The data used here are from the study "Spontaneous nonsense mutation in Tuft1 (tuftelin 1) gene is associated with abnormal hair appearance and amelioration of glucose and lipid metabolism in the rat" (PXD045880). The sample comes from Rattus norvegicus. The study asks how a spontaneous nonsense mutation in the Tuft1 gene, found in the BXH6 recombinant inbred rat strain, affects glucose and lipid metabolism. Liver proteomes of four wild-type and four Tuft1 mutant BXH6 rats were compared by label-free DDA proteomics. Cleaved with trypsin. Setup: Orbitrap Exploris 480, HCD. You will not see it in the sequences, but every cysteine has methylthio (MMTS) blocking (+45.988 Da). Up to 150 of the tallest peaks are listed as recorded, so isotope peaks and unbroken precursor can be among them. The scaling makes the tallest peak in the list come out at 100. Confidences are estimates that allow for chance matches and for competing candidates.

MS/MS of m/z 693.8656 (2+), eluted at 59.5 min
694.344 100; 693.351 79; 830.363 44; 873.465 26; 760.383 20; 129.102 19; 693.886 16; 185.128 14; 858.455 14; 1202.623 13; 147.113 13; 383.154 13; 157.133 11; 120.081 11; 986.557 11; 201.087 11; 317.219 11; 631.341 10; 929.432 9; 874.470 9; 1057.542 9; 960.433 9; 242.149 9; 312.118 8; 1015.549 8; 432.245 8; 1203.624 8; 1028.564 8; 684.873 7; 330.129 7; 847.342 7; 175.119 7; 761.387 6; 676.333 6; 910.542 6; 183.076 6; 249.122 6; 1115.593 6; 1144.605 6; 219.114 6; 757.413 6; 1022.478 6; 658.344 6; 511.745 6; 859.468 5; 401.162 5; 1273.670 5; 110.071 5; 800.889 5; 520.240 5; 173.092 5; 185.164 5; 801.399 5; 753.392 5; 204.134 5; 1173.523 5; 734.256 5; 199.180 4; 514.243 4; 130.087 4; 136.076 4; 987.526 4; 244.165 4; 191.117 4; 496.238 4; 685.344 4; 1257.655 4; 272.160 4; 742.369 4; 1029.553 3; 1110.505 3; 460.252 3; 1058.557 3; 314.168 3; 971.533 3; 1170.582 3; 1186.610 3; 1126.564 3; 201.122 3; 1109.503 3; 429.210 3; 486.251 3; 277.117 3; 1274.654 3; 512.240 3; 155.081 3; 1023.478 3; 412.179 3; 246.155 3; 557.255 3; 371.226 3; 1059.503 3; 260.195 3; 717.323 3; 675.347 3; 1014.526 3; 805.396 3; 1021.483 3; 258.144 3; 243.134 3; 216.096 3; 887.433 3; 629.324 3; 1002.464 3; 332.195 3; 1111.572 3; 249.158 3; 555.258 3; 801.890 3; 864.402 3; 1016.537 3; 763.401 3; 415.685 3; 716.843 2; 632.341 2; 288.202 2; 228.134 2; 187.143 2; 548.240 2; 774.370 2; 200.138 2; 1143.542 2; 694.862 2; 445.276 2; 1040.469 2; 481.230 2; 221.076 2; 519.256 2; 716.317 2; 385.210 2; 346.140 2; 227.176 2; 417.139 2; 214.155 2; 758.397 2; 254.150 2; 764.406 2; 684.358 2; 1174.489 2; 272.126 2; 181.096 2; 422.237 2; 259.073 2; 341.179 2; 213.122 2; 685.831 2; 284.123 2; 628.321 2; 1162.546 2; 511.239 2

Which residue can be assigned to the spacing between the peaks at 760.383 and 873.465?
The peaks are 113.082 apart, matching leucine or isoleucine (L/I) with residue mass 113.084.

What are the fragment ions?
[(147.113, "y1 +K"), (204.134, "y2 +G"), (317.219, "y3 +L"), (445.276, "y4 +Q"), (631.341, "y6 +GE"), (760.383, "y7 +E"), (873.465, "y8 +I"), (986.557, "y9 +L"), (1257.655, "y12 +AEA"), (201.087, "b2 +EA"), (330.129, "b3 +E"), (401.162, "b4 +A"), (514.243, "b5 +L"), (129.102, "y1-H2O"), (130.087, "y1-NH3"), (742.369, "y7-H2O"), (183.076, "b2-H2O"), (312.118, "b3-H2O"), (383.154, "b4-H2O"), (496.238, "b5-H2O"), (173.092, "a2"), (486.251, "a5"), (685.344, "precursor-NH3^2"), (272.126, "internal-AEA"), (314.168, "internal-EAL"), (385.210, "internal-AEAL"), (632.341, "y6 isotope"), (761.387, "y7 isotope"), (874.470, "y8 isotope")]

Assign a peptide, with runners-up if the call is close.
EAEALIEGEQLGK [99%]

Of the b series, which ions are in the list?
b2, b3, b4 and b5.